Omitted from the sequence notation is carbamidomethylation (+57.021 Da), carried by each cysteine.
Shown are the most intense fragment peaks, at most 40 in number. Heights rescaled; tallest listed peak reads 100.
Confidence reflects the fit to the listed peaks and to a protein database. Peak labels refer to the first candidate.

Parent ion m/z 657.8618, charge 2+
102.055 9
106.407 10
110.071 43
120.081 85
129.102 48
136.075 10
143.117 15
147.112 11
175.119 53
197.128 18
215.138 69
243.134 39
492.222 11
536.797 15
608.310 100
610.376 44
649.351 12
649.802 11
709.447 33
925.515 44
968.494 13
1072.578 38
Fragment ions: 175.119 = y1, 610.376 = y5, 709.447 = y6, 925.515 = y8, 1072.578 = y9, 536.797 = y9 2+, 243.134 = b2, 102.055 = a1, 215.138 = a2, 649.351 = p-NH3 2+, 110.071 = immonium H, 120.081 = immonium F
Best candidate: ELFSEVGHLKR - 0.99
PTMs: none
Explained intensity: 66%
Backbone bonds with an ion: 5 of 10
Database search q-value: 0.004
Stretches of unproven order: E1-L2, S4-E5, G7-K10

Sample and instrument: Protein cleavage by trypsin. Mass spectrometer: Q Exactive.